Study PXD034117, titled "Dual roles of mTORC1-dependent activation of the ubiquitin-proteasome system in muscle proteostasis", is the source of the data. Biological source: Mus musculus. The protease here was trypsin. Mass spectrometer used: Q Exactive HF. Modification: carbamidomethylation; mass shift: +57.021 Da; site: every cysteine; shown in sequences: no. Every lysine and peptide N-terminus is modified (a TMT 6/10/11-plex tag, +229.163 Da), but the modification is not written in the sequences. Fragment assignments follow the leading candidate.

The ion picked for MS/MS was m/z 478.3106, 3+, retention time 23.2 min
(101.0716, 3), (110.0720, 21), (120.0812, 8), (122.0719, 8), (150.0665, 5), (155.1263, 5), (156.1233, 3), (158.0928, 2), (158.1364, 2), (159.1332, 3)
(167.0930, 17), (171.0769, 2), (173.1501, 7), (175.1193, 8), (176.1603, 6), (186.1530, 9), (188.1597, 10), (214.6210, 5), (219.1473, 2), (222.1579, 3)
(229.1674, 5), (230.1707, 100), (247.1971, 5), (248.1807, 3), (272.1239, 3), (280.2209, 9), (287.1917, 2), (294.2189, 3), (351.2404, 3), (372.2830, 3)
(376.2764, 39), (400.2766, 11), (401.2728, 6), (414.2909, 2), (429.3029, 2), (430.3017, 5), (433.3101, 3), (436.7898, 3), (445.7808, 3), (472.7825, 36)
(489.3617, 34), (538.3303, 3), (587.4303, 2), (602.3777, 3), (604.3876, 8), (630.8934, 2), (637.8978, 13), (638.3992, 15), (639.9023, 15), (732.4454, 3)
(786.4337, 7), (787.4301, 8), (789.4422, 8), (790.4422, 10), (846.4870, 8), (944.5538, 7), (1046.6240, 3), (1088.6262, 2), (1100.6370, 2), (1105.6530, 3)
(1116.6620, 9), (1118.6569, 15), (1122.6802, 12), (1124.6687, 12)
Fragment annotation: 230.1707 [whole tag] | 351.2404 [b2^2+] | 376.2764 [y1] | 472.7825 [b5^2+] | 489.3617 [y2] | 604.3876 [y3] | 732.4454 [y5] | 944.5538 [b5]
Assignment: NKAGDLK
Confidence: 80%
Close rivals: KNAGDLK (confidence 10%)
Two adjacent residues could be the other way round.
Measured neutral mass: 1431.910 Da